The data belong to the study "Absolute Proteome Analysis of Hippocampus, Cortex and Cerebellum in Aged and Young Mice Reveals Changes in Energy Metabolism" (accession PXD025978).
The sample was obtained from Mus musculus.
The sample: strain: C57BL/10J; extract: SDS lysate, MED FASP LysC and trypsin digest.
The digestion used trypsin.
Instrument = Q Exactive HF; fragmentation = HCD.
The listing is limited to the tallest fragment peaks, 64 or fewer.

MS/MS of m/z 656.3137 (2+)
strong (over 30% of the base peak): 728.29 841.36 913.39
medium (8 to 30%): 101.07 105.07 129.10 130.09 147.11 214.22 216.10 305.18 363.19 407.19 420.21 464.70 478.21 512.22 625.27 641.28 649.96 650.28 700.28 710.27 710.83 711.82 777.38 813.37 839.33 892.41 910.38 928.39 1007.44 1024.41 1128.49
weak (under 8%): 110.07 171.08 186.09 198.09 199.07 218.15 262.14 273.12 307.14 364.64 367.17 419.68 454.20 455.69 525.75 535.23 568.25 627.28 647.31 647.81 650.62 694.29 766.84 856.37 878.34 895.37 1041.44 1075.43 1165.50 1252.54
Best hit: SREYQLN[Deamidated]DSAK
Confidence in the match: very likely
PTMs: deamidation on N7
Chemical formula: C54H86N16O22
Theoretical neutral mass: 1310.6103 Da
Share of listed intensity explained: 19%
Cleavages seen: 5 of 10
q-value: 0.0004
Observed mass: 1310.613 Da
Residues whose order the peaks leave open: S1-L6
Interpreted peaks: 147.11 y1; 218.15 y2; 305.18 y3; 420.21 y4; 535.23 y5; 777.38 b6; 892.41 b7; 1007.44 b8; 1165.50 b10; 129.10 y1-H2O; 130.09 y1-NH3; 647.31 p-H2O 2+; 101.07 imm Q; 647.81 p-H2O 2+ iso1